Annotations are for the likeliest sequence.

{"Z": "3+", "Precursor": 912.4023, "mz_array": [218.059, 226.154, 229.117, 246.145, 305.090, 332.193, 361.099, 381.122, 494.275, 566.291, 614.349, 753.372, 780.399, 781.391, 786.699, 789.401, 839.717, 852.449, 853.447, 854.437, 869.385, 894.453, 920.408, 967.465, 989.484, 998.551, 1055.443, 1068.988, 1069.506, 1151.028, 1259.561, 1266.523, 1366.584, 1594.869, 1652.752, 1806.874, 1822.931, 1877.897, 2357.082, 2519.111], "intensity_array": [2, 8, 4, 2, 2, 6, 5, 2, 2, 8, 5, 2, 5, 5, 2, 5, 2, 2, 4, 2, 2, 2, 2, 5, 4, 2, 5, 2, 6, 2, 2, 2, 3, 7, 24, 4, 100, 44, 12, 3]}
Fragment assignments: 305.090 -> SC(cam)G internal, 332.193 -> y3, 361.099 -> b3-18, 381.122 -> C(cam)GY internal, 566.291 -> y5, 1055.443 -> y9, 1652.752 -> y15, 1877.897 -> y17, 2357.082 -> y21
Call: MSC(cam)GYC(cam)VPKPSSPTKDC(cam)VDSFGQK (confidence 0.90)
Formula: C114H179N31O39S4 | Calculated mass: 2734.1859 Da | Precursor mass error: -0.3 ppm | Share of listed intensity explained: 35% | Measured neutral mass: 2734.185 Da | Order not fixed by the main ion series: M1-C3, G4-V7, P8-K9, P10-K15, D16-D19, S20-F21, G22-K24

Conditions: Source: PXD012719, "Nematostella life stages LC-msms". The sample comes from Nematostella vectensis. The proteins had been digested by trypsin. The measurements were made on Q Exactive. Note that fragments of known charge are reported as if singly charged.